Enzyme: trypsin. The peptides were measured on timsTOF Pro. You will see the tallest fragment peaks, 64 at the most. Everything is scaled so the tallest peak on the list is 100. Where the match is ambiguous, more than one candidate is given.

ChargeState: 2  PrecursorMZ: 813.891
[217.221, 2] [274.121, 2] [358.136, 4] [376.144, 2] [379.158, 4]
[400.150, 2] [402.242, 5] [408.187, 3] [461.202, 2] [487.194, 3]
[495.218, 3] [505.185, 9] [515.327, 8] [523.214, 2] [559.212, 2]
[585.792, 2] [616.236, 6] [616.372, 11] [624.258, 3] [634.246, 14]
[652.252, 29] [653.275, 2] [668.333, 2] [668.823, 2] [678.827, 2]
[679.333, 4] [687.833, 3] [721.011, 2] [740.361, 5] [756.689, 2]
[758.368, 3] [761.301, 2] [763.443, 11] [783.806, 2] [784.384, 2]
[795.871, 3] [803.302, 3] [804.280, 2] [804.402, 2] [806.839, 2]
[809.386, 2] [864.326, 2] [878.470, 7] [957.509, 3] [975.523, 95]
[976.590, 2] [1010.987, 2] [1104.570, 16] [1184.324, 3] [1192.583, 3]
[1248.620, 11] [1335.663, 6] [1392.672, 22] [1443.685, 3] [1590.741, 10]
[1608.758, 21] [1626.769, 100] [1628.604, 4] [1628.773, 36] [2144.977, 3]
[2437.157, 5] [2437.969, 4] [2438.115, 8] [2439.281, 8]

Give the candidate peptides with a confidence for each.
FSGSGSEPDFTLNIR
Est. probability: 99%

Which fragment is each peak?
274.12: b3-H2O+, 379.16: b4+, 402.24: y3+, 461.20: PDFT internal, 495.22: a6+, 515.33: y4+, 523.21: b6+, 616.37: y5+, 624.26: a7+, 634.25: b7-H2O+, 652.25: b7+, 668.33: y12++, 687.83: y13-H2O++, 740.36: y14++, 763.44: y6+, 864.33: b9+, 878.47: y7+, 957.51: y8-H2O+, 975.52: y8+, 1104.57: y9+, 1248.62: y11+, 1335.66: y12+, 1392.67: y13+, 1626.77: precursor+

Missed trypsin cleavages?
The peptide contains none.

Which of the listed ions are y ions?
y3, y4, y5, y6, y7, y8, y9, y11, y12, y13 and y14.

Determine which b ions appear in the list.
b4, b6, b7 and b9.

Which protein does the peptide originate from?
Uncharacterized protein (A0A8C1ELS8, Cyprinus carpio), residues 61 to 75; number of other genes with the same peptide: 5.